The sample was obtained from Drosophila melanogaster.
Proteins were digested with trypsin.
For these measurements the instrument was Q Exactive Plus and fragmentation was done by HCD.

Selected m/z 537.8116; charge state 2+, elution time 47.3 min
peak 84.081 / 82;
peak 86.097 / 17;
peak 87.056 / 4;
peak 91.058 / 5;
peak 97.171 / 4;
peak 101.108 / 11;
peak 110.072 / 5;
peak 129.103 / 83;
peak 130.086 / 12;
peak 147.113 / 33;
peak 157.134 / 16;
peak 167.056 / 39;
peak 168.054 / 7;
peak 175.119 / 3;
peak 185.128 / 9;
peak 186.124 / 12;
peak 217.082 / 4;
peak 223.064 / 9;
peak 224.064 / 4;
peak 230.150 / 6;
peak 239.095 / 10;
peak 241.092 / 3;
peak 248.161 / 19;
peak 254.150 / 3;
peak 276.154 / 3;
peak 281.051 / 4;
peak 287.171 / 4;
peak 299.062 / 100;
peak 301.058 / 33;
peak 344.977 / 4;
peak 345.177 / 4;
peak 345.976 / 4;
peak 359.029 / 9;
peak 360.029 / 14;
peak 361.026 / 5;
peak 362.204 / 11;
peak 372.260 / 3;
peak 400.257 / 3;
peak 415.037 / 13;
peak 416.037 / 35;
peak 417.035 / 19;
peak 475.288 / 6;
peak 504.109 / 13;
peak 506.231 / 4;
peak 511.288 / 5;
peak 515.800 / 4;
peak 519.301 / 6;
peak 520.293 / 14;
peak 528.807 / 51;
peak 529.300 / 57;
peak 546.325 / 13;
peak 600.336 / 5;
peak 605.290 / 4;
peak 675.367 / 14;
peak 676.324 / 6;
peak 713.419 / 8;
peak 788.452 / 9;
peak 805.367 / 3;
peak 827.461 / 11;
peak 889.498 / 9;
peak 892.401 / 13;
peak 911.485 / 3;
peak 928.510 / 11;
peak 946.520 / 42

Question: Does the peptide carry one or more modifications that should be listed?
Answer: Modifications to report: none.

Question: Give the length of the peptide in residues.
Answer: It contains 10 residues.

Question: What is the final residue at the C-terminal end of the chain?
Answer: Lysine, i.e. K.

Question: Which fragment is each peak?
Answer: 147.11 y1 +K, 248.16 y2 +T, 362.20 y3 +N, 475.29 y4 +L, 546.33 y5 +A, 675.37 y6 +E, 788.45 y7 +L, 889.50 y8 +T, 946.52 y9 +G, 186.12 b2 +KG, 287.17 b3 +T, 400.26 b4 +L, 529.30 b5 +E, 600.34 b6 +A, 713.42 b7 +L, 827.46 b8 +N, 928.51 b9 +T, 129.10 y1-H2O, 130.09 y1-NH3, 230.15 y2-H2O, 345.18 y3-NH3, 511.29 b5-H2O, 911.49 b9-NH3, 101.11 a1, 372.26 a4, 528.81 parent-H2O++, 84.08 immonium K-NH3, 86.10 immonium L/I, 87.06 immonium N

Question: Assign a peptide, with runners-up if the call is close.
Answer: KGTLEALNTK
How sure: 99%